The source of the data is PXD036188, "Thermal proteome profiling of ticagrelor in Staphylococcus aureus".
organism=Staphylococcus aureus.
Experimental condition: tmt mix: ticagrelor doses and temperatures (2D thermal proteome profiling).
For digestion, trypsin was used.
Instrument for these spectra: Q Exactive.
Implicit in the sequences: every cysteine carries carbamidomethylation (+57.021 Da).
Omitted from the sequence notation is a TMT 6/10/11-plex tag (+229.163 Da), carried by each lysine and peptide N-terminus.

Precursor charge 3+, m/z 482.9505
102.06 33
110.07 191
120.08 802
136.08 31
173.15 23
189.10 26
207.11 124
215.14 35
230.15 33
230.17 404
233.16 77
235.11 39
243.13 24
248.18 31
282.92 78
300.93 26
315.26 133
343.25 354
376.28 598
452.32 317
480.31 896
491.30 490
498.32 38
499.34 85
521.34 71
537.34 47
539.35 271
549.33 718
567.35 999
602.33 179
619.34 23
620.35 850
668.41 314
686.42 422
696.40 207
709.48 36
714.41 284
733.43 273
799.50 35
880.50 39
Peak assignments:
mz,ion
376.28,y1
491.30,y2
620.35,y3
733.43,y4
880.50,y5
343.25,b1
480.31,b2
567.35,b3
714.41,b4
602.33,y3-H2O
549.33,b3-H2O
696.40,b4-H2O
315.26,a1
452.32,a2
539.35,a3
686.42,a4
207.11,int(SF-CO)
215.14,int(IE-CO)
235.11,int(SF)
243.13,int(IE)
102.06,imm. E
110.07,imm. H
120.08,imm. F
230.17,tag ion
Peptide: IHSFIEDK (very high, 99%)
Modified residues: only the fixed ones | Formula: C61[13C]8H109N13[15N]2O18 | Precursor mass error: +0.9 ppm | Intensity explained: 90% | Bonds covered: 7 of 7 | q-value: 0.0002 | Residues the ladder does not order: none